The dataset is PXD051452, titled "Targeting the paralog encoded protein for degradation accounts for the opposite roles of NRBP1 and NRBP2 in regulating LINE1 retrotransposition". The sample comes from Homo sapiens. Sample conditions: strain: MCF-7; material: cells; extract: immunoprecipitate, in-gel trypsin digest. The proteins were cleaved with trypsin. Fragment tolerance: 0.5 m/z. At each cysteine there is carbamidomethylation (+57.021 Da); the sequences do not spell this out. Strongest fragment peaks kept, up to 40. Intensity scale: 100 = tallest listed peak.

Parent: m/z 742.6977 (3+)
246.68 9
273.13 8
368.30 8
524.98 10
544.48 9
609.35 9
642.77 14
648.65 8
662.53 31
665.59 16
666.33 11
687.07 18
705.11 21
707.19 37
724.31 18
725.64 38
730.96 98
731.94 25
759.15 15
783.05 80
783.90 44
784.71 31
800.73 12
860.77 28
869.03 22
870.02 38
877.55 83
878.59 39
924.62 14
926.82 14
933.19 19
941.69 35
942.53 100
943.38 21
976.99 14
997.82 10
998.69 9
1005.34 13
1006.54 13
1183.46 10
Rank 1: VDGAEW(kyn)GVDLPSVEAQLGSHR - uncertain
Annotation:
662.53,b6
665.59,b13++ or y19-H2O+++
705.11,y13++
783.05,y15++
869.03,y16-H2O++
942.53,y17++
1006.54,y19++